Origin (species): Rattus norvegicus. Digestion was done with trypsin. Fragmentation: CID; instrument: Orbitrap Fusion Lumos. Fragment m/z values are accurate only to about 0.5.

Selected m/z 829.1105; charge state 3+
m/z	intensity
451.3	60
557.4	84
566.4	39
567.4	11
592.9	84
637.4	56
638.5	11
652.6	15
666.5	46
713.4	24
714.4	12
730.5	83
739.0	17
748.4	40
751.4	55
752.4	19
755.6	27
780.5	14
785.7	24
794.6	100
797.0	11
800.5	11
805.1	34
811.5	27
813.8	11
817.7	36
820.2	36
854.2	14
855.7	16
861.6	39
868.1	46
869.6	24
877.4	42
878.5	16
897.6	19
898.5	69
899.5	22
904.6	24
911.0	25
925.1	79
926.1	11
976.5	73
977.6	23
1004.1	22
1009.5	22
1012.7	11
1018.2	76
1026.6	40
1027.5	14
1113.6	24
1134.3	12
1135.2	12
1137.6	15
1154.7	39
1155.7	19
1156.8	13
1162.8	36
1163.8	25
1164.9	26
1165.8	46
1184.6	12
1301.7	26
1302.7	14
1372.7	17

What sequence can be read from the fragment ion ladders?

The precursor appears at m/z 829.1105 with charge 3+; its neutral mass is 2484.310 Da.

y series | from C-terminus | start H2O + H+ (19.018):
y1 451.3: +432.3 = K(+304.21)
y2 637.4: +186.1 = W
y3 751.4: +114.0 = N
y4 898.5: +147.1 = F
y5 1026.6: +128.1 = Q
y6 1154.7: +128.1 = Q
y7 1301.7: +147.0 = F
y8 1372.7: +71.0 = A
How far from the last y ion to MH+? 1112.6 = residues left unassigned

b series, reading in from the N-terminus, initial value a proton (1.007):
b 748.4: +747.4 = residues left unassigned
b 877.4: +129.0 = E
b 976.5: +99.1 = V
b 1113.6: +137.1 = H
b 1184.6: +71.0 = A

From these steps alone: [gap 747.4]EVHAFQQFNWK[TMTpro].

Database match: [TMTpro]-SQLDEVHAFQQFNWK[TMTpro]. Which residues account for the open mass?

747.4 Da is [TMTpro]-SQLD, whose residues add up to 747.409.
The peptide's calculated mass is 2484.305 Da.

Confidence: confident, 99%
Labelled peaks:
451.3: y1
557.4: b7^2+
592.9: b8^2+
637.4: y2
638.5: y2 M+1
666.5: b9^2+
730.5: b10^2+
748.4: b4
751.4: y3
752.4: y3 M+1
755.6: y9^2+
794.6: b11^2+
805.1: y10^2+
868.1: b12^2+
869.6: y11^2+
877.4: b5
878.5: b5 M+1
898.5: y4
899.5: y4 M+1
925.1: b13^2+
976.5: b6
977.6: b6 M+1
1018.2: b14^2+
1026.6: y5
1027.5: y5 M+1
1113.6: b7
1137.6: y6-NH3
1154.7: y6
1155.7: y6 M+1
1184.6: b8
1301.7: y7
1302.7: y7 M+1
1372.7: y8